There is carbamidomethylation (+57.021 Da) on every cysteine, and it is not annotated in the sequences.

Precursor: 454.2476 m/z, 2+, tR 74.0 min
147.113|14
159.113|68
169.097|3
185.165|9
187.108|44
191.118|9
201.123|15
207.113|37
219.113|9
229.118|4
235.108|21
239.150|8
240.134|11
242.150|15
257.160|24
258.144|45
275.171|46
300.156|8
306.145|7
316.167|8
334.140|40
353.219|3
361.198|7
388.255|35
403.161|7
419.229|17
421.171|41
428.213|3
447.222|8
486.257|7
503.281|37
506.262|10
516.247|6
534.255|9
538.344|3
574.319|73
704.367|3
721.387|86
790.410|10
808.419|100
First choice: VSFADIQK
How sure: 99%
Modified residues: none | Calculated mass: 906.4811 Da | Mass error: -0.5 ppm | Matched intensity: 91% | Bonds covered: 7 of 7 | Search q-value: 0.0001
Ions assigned:
147.113|14 y1
159.113|68 a2
169.097|3 b2-H2O
185.165|9 ?
187.108|44 b2
191.118|9 internal FA-CO
201.123|15 internal DI-CO
207.113|37 internal SF-CO
219.113|9 internal FA
229.118|4 internal DI
235.108|21 internal SF
239.150|8 ?
240.134|11 ?
242.150|15 internal IQ
257.160|24 y2-H2O
258.144|45 y2-NH3
275.171|46 y2
300.156|8 internal ADI
306.145|7 internal SFA
316.167|8 b3-H2O
334.140|40 internal FAD
353.219|3 ?
361.198|7 y6²⁺
388.255|35 y3
403.161|7 ?
419.229|17 ?
421.171|41 internal SFAD
428.213|3 internal ADIQ
447.222|8 internal FADI
486.257|7 y4-NH3
503.281|37 y4
506.262|10 ?
516.247|6 ?
534.255|9 ?
538.344|3 ?
574.319|73 y5
704.367|3 y6-NH3
721.387|86 y6
790.410|10 y7-H2O
808.419|100 y7

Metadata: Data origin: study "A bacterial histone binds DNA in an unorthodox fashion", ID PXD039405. Recorded for this sample: organism: Bdellovibrio bacteriovorus; material: cells; extract: whole cell extract; method: Q Exactive, HCD, 120 min gradient. Peptides were produced with trypsin as the protease. The technique used to fragment the peptides was HCD.